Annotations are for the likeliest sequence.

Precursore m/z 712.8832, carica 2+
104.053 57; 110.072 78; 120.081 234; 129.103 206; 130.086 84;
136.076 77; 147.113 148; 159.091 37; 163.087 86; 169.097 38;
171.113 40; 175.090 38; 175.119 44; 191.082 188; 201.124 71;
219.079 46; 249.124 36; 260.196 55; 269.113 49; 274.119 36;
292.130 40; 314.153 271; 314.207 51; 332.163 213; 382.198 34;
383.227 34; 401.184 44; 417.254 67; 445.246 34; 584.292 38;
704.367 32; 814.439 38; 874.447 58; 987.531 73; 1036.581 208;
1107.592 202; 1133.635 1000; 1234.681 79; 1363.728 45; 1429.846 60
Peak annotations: 147.113 = y1 +K, 260.196 = y2 +L, 1036.581 = y8, 1133.635 = y9 +P, 1234.681 = y10 +T, 191.082 = b1 +(carb)-F, 292.130 = b2 +T, 129.103 = y1-H2O, 130.086 = y1-NH3, 274.119 = b2-H2O, 163.087 = a1, 704.367 = precursor-NH3++, 120.081 = F immonium
Sequence: (carb)-FTPPKQEFFLK
Est. probability: 90%
Molecular formula: C70H101N15O17
Mass error: +1.3 ppm
Matched intensity: 56%
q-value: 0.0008
Species: Nematostella vectensis

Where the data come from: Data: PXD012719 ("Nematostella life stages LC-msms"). The material is from Nematostella vectensis. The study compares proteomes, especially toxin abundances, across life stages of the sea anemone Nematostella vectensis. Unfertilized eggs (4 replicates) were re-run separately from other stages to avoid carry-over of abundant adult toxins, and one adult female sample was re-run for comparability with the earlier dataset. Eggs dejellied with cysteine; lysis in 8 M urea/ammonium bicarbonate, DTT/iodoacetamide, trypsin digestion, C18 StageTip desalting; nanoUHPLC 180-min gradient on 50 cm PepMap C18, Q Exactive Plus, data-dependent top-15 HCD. Peptides were produced with trypsin as the protease. Fragment m/z values are singly charged equivalents where a charge could be assigned, and as recorded otherwise.